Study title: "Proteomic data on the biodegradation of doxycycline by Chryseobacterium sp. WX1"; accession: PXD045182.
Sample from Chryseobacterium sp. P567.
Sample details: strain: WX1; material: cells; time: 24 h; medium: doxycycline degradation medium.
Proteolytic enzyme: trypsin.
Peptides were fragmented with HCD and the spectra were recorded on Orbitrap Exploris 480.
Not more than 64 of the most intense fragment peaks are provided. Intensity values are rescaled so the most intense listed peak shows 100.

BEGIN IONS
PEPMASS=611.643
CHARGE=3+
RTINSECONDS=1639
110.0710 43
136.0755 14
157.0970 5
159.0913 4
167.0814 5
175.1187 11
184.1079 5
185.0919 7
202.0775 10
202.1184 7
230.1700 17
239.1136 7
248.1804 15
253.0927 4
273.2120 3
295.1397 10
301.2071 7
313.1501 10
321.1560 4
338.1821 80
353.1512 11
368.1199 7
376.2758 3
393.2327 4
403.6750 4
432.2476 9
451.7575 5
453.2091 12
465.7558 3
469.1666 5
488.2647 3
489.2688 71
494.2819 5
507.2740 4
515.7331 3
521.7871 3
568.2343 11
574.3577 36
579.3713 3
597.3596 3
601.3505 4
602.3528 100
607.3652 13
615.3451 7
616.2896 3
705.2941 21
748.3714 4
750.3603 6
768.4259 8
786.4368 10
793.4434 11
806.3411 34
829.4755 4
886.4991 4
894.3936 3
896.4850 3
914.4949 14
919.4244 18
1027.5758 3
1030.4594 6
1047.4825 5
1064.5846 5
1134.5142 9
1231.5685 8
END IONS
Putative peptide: [TMT6plex]-AMGIPSQLTHDDYR
Posterior probability: 99%
Modified residues: a TMT 6/10/11-plex tag on the N-terminus; Calculated monoisotopic mass: 1831.9090 Da; Matched intensity: 83%; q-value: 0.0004; From protein: DUF2723 domain-containing protein (EU348_11280, A0A411DN68); Position in protein: 735-748; Cleavage: one end was not made by the enzyme
What each peak is:
175.1187: y1
338.1821: y2
453.2091: y3
568.2343: y4
705.2941: y5
353.1512: y5^2+
806.3411: y6
403.6750: y6^2+
919.4244: y7
1047.4825: y8
1134.5142: y9
1231.5685: y10
616.2896: y10^2+
301.2071: b1
432.2476: b2
489.2688: b3
602.3528: b4
786.4368: b6
914.4949: b7
1027.5758: b8
748.3714: b12^2+
321.1560: y2-NH3
1030.4594: y8-NH3
515.7331: y8-NH3^2+
768.4259: b6-H2O
896.4850: b7-H2O
273.2120: a1
574.3577: a4
886.4991: a7
157.0970: int PS-CO
167.0814: int PS-H2O
185.0919: int PS
239.1136: int TH
253.0927: int HD
295.1397: int PSQ-H2O
313.1501: int PSQ
368.1199: int HDD
469.1666: int THDD
110.0710: H immonium
136.0755: Y immonium
230.1700: intact tag